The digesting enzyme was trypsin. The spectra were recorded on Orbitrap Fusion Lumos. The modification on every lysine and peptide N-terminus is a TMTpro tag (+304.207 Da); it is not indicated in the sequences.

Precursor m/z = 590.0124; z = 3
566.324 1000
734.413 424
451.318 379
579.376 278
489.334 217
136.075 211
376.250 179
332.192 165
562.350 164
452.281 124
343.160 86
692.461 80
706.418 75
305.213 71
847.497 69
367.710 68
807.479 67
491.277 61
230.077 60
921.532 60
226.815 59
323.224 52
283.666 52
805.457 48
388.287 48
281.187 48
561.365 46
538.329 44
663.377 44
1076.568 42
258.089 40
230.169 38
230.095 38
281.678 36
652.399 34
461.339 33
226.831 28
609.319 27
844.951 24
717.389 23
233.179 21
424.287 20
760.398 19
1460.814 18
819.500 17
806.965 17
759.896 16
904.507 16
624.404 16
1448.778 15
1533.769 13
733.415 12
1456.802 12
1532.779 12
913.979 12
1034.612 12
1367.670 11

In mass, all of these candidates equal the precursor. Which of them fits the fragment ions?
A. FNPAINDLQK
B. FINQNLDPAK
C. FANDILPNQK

Answer A: FNPAINDLQK. b and y ion matches: 12 for A, 4 for B and 3 for C.

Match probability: 99%
Matched peaks: internal-ND at 230.077 | y2-NH3 2+ at 281.678 | intact tag at 305.213 | internal-IND at 343.160 | a1 at 424.287 | y1 at 451.318 | b1 at 452.281 | a2 at 538.329 | y2-H2O at 561.365 | y2-NH3 at 562.350 | b2 at 566.324 | y2 at 579.376 | b3 at 663.377 | y3 at 692.461 | a4 at 706.418 | b4-NH3 at 717.389 | b4 at 734.413 | y4 at 807.479 | a5 at 819.500 | b5 at 847.497 | y5-NH3 at 904.507 | y5 at 921.532 | y6 at 1034.612 | b7 at 1076.568